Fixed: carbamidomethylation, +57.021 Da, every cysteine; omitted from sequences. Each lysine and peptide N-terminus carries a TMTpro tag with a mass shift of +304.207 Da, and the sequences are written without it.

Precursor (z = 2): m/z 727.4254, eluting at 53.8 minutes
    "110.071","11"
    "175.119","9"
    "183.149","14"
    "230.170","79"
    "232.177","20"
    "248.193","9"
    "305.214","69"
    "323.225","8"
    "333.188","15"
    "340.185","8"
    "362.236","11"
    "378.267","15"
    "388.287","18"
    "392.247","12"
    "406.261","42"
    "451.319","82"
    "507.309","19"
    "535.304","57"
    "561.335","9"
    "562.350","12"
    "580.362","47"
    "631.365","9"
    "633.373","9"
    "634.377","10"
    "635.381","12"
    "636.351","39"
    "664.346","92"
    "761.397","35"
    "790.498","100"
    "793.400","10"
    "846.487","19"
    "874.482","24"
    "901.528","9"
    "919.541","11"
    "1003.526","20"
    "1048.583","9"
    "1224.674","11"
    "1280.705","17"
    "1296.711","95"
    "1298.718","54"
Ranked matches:
1. TEEPIEK (prob. 0.99)
Modifications: only the fixed ones; Chemical formula: C52[13C]14H110N10[15N]4O21; Theoretical neutral mass: 1452.8321 Da; Precursor mass error: +2.8 ppm; Bonds covered: 6 of 6; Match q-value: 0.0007; Precursor neutral mass: 1452.836 Da; Residues the ladder does not order: none
Explained peaks:
305.21	tag ion
340.19	internal EPI
378.27	a1
406.26	b1
451.32	y1
507.31	a2
535.30	b2
562.35	y2-H2O
580.36	y2
636.35	a3
664.35	b3
761.40	b4
790.50	y4
846.49	a5
874.48	b5
901.53	y5-H2O
919.54	y5
1003.53	b6
1048.58	y6

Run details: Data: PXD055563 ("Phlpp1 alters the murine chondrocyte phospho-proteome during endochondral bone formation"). In terms of species, the sample is from Mus musculus. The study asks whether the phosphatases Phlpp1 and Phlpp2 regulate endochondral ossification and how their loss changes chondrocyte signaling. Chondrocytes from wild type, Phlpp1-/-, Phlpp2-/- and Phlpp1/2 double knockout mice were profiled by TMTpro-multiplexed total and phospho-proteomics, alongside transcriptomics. Digestion enzyme: trypsin. Acquisition was done on Orbitrap Fusion Lumos.